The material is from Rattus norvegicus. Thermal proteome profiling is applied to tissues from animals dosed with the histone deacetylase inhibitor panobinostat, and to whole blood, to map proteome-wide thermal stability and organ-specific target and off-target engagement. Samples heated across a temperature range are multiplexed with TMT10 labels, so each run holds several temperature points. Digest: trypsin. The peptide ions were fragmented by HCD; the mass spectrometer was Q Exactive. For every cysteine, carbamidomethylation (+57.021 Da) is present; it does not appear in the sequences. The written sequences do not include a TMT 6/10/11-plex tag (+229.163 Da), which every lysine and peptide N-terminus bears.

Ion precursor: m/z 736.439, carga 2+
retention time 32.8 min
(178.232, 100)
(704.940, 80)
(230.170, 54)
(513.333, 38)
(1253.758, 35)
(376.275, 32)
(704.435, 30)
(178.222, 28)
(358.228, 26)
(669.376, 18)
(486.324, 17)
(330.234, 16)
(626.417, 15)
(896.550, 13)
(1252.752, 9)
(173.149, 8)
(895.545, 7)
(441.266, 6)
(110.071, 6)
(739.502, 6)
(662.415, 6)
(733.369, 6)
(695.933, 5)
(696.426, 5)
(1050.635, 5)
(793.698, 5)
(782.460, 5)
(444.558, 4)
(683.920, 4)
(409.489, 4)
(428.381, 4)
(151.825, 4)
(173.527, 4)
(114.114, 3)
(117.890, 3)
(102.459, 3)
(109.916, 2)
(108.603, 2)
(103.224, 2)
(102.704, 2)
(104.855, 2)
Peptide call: QM[Oxidation]VEILHK
Probability: 0.99
Molecular formula: C60[13C]8H116N14[15N]2O17S
Calculated monoisotopic mass: 1470.8634 Da
Share of listed intensity explained: 42%
Bonds covered: 5 of 7
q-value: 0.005
Protein match: Glutaredoxin-3 (Glrx3, Q9JLZ1)
Observed mass: 1470.863 Da
What each peak is: 376.28: y1, 513.33: y2, 626.42: y3, 739.50: y4, 358.23: b1, 733.37: b4, 441.27: b2-CH4SO, 669.38: b4-CH4SO, 782.46: b5-CH4SO, 895.55: b6-CH4SO, 330.23: a1, 704.44: p-CH4SO^2+, 110.07: immonium H, 230.17: intact tag